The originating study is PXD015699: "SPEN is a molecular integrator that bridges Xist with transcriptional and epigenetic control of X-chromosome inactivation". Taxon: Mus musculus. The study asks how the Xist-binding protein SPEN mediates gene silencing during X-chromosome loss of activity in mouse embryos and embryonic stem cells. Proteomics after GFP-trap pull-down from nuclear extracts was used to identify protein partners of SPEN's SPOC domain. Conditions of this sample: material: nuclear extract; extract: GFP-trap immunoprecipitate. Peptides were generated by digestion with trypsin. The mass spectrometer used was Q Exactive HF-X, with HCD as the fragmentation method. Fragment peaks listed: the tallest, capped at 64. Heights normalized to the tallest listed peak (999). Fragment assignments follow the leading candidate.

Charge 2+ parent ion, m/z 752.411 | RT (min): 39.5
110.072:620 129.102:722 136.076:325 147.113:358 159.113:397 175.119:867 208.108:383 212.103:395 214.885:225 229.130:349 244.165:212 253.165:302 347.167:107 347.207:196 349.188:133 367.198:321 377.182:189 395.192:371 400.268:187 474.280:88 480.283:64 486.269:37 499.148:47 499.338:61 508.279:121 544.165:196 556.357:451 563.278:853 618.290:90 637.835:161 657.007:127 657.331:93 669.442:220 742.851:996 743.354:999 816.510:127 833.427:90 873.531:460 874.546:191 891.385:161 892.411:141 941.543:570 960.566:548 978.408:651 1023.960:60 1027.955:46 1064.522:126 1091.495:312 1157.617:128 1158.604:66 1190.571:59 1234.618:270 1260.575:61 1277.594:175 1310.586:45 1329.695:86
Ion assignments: 175.119 y_1, 229.130 y_2-17, 253.165 b_2-17, 347.207 y_3, 563.278 y_5, 941.543 b_9, 1064.522 y_10, 1157.617 b_11, 1234.618 y_12, 1329.695 b_13
Hits:
#1 LRGLATTLDSETAR	good
Molecular formula: C62H110N20O23
Calculated mass: 1502.8053 Da
Cleavages seen: 5 of 13
Observed mass: 1502.807 Da